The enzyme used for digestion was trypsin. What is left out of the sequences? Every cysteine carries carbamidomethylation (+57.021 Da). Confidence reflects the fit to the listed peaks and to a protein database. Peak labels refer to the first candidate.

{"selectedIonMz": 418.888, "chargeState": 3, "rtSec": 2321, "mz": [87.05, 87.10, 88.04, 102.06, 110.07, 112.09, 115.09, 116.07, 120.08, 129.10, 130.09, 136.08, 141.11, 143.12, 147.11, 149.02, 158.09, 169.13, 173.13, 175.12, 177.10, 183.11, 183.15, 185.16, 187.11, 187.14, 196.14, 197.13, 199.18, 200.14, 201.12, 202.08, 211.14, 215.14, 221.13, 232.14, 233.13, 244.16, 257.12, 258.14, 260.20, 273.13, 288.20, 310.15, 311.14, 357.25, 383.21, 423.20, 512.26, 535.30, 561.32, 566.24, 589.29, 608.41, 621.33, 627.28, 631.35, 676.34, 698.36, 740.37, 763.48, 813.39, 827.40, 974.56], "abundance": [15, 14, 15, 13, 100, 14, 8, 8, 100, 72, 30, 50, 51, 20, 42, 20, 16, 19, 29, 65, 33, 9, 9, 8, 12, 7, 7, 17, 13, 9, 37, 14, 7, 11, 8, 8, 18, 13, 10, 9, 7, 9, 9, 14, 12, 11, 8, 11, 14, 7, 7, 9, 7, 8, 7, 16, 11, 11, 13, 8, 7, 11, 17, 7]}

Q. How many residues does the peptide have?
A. Its length is 11 residues.

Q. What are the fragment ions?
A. {"imm. H": 110.07, "y1": 175.12, "b2": 201.12, "a2": 173.13, "y7": 827.40, "y5": 627.28, "y1-NH3": 158.09, "imm. N": 87.05, "imm. D": 88.04, "imm. R-NH3": 112.09, "y4": 512.26, "imm. E": 102.06, "b2-H2O": 183.11, "y3": 383.21, "y6": 740.37}

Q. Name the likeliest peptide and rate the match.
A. LSNLSLDEHAR
Certainty: 99%
Runners-up: -

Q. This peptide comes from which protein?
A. MRP-S28 domain-containing protein (A0A3Q0KHC9), residues 185 to 195.